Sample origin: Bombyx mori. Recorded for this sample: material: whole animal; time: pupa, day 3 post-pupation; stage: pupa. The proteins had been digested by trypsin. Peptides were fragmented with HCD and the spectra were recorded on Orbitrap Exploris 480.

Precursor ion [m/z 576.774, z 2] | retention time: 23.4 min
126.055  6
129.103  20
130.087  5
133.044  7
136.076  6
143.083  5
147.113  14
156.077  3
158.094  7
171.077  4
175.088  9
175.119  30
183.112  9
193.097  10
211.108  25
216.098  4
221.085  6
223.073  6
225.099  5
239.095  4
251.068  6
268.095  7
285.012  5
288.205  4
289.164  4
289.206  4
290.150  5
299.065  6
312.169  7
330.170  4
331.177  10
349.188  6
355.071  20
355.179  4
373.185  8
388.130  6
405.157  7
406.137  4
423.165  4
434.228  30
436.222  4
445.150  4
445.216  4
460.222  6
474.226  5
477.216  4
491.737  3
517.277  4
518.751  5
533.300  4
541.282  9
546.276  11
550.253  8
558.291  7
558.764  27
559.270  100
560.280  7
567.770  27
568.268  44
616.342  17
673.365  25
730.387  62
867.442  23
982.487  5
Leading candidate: [+42.0106]-QDHGGPSSAVR [70%]
Peak annotations:
175.119	y1
616.342	y6
673.365	y7
730.387	y8
867.442	y9
434.228	y9^2
982.487	y10
491.737	y10^2
171.077	b1
423.165	b3
158.094	y1-17
268.095	b2-18
405.157	b3-18
406.137	b3-17
143.083	a1
567.770	precursor-18^2
568.268	precursor-17^2